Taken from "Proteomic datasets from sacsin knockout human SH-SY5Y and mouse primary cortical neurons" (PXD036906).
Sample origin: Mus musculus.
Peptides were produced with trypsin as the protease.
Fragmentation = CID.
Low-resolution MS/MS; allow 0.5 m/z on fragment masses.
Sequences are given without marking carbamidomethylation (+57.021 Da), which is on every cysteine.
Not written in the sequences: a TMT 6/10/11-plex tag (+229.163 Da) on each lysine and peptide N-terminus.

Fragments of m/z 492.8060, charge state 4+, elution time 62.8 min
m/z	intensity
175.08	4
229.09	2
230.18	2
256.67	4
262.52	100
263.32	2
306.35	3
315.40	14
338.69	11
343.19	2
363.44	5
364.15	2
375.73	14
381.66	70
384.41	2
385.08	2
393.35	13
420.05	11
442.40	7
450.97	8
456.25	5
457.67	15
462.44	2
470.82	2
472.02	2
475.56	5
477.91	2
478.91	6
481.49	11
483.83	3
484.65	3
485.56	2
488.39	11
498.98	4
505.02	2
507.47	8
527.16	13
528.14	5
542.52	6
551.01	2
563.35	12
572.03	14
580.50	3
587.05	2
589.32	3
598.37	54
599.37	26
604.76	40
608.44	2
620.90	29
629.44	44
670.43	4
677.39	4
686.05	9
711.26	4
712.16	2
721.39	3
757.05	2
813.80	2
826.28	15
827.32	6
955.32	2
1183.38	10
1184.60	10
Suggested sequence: LLAAIDEIDRPKR, firm, 99%
Elemental formula: C82[13C]8H156N22[15N]2O24 | Precursor error: +0.8 ppm | Cleavages seen: 10 of 12 | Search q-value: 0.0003 | Precursor neutral mass: 1967.195 Da | Order not shown by the fragments: I8-D9, P11-K12
Annotation: y1 175.08, y3++ 315.40, y6+++ 338.69, b1 343.19, y7-H2O+++ or y7-NH3+++ 375.73, y7+++ 381.66, y4++ 393.35, y8+++ 420.05, b2 456.25, y9+++ 457.67, y10+++ 481.49, p-H2O++++ 488.39, y6++ 507.47, b3 527.16, b3 isotope 528.14, y7++ 572.03, b4 598.37, b4 isotope 599.37, y8++ or y3 629.44, b10++ 670.43, y9++ 686.05, b5 711.26, b5 isotope 712.16, y10++ 721.39, y11++ 757.05, b6 826.28, b6 isotope 827.32, b7 955.32, b9 1183.38